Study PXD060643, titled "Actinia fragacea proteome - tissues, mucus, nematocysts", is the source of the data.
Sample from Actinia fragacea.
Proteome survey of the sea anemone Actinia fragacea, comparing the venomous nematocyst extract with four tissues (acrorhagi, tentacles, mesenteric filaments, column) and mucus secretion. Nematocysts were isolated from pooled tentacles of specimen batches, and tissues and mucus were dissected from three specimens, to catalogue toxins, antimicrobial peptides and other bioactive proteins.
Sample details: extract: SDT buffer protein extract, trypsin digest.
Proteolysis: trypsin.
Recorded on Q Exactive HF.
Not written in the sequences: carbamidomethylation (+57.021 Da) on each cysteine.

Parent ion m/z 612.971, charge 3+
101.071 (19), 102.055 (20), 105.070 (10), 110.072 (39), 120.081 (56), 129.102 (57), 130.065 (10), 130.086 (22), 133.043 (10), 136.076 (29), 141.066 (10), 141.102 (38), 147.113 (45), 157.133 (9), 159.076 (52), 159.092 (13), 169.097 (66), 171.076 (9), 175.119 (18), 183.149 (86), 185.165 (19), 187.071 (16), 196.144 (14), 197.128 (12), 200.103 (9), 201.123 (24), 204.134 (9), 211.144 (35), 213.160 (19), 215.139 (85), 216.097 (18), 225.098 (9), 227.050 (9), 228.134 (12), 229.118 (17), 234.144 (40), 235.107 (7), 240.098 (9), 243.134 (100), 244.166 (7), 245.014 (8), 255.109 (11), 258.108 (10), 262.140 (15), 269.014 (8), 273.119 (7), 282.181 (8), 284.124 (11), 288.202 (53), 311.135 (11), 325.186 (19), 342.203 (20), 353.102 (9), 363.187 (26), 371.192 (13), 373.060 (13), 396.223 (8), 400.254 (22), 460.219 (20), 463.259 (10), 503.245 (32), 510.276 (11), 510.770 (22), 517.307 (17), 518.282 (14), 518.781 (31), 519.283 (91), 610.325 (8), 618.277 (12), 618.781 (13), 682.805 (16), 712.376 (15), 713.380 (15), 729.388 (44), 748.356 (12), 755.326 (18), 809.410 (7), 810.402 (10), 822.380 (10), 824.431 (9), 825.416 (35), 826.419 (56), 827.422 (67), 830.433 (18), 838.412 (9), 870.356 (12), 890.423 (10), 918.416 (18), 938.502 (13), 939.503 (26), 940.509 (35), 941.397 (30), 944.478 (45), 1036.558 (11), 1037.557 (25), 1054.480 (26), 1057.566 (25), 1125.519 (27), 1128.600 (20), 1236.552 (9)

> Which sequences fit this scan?
IEVLEQALADHDGPDSK 0.99

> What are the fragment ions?
243.134 (b2) | 215.139 (a2) | 129.102 (y1-H2O) | 147.113 (y1) | 234.144 (y2) | 110.072 (Imm-H) | 503.245 (y5) | 941.397 (y9) | 1125.519 (y11) | 1054.480 (y10) | 130.086 (y1-NH3) | 342.203 (b3) | 102.055 (Imm-E) | 101.071 (Imm-Q) | 755.326 (y7) | 682.805 (y13-H2O^2+) | 618.781 (y12-NH3^2+) | 371.192 (int LEQ) | 748.356 (y14^2+) | 618.277 (y6) | 870.356 (y8) | 1236.552 (y12-NH3) | 610.325 (b11^2+)

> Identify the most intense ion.
The peak at m/z 243.134 is the ion b2, which here means the first 2 residues (IE), charge 1+.